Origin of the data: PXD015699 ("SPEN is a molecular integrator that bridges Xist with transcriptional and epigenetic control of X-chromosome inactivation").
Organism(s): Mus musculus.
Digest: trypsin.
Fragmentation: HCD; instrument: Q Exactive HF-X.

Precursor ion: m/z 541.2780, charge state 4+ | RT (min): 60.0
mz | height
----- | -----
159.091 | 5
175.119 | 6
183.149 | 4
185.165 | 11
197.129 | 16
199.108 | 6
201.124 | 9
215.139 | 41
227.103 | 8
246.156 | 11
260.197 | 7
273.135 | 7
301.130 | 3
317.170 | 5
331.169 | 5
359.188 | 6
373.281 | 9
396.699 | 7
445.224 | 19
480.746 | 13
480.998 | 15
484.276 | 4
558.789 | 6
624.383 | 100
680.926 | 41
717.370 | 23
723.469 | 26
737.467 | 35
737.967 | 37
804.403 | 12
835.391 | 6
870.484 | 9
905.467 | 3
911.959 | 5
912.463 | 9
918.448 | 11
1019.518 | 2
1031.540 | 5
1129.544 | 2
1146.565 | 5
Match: ELPPELSHLDLNSPMREGK [90%]
Mods: none; Monoisotopic mass: 2161.0838 Da; Mass error: -0.4 ppm; Share of listed intensity explained: 26%; Backbone bonds with an ion: 7 of 18; From protein: Chromatin remodeling regulator CECR2 (Cecr2, E9Q2Z1); Protein's organism: Mus musculus; Precursor neutral mass: 2161.083 Da; Order not fixed by the main ion series: E1-L2, P4-L9, P14-K19
Identified fragments:
717.370	y6
359.188	y6++
804.403	y7
918.448	y8
1031.540	y9
1146.565	y10
911.959	y16++
480.746	y17++++
1129.544	y10-NH3
215.139	a2
480.998	y17++++ isotope
912.463	y16++ isotope